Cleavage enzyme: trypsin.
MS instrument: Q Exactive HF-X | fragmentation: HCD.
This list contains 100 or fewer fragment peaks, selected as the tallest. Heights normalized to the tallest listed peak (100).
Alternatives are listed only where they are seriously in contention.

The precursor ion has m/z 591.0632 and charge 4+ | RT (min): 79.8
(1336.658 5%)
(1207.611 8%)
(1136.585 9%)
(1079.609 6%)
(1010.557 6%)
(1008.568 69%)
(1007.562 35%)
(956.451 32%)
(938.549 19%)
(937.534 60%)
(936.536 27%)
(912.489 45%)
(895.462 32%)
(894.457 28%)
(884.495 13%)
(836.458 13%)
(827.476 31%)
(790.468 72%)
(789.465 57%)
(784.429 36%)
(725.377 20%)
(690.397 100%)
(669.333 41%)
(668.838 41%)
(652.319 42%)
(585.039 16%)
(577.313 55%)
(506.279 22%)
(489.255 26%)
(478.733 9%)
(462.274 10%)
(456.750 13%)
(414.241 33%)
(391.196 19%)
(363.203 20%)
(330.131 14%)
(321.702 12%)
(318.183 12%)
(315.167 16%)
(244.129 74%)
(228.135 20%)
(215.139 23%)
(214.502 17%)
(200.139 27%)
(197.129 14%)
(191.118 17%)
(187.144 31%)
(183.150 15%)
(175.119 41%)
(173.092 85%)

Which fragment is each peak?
{"y1 +R": 175.119, "y3 +WQ": 489.255, "y4 +Y": 652.319, "y6 +NK": 894.457, "y8 +EL": 1136.585, "y9 +A": 1207.611, "y10 +E": 1336.658, "y10^2+": 668.838, "y11^2+ +I": 725.377, "b7": 784.429, "b8 +Q": 912.489, "b8^2+": 456.750, "b8-NH3": 895.462, "b9-H2O": 1007.562, "b12-NH3^2+": 669.333, "a8": 884.495, "internal-EAE": 330.131}

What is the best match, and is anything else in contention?
SALRELNQIEAELNKYWQR, 99%

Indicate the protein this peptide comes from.
Nucleoporin NUP188 (Nup188, Q6ZQH8), residues 24 to 42.

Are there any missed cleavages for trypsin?
Missed cleavages: 2; C-terminal to R4 and K15.